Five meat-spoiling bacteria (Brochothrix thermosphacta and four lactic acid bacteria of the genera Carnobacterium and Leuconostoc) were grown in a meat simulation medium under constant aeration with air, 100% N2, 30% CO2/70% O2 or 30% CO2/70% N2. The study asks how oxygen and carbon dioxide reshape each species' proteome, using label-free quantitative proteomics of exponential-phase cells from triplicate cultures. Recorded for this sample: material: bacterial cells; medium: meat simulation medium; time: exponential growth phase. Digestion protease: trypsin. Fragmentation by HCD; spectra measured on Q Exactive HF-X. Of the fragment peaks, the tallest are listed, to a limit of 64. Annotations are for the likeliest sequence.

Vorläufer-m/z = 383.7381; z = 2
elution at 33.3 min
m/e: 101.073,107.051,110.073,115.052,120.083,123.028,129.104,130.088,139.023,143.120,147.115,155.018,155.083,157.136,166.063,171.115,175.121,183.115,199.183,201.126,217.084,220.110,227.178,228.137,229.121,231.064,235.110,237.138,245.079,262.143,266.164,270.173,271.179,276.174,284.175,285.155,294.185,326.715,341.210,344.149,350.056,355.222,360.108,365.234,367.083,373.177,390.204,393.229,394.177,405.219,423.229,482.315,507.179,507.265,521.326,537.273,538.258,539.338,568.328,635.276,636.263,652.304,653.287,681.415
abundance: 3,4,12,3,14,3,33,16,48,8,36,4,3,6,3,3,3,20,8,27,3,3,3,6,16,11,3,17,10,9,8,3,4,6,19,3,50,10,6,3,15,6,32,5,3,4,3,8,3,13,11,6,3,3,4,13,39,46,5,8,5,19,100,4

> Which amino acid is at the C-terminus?
Lysine [K].

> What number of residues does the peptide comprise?
Peptide length = 8 residues.

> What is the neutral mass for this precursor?
765.462 Da, which is the difference m/z − 1.00728 multiplied by 2.

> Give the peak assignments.
147.115 = y1 +K; 284.175 = y2 +H; 482.315 = y4 +VV; 539.338 = y5 +G; 270.173 = y5^2+; 326.715 = y6^2+ +L; 355.222 = y7^2+ +G; 115.052 = b2 +GG; 228.137 = b3 +L; 129.104 = y1-H2O; 130.088 = y1-NH3; 266.164 = y2-H2O; 365.234 = y3-H2O; 393.229 = int(GVVH); 110.073 = immonium H

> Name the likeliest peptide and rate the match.
GGLGVVHK
How sure: high

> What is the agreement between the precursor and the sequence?
theoretical_mz=383.7321; error=+15.5 ppm.

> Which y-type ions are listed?
y1, y2, y4, y5, y6 and y7.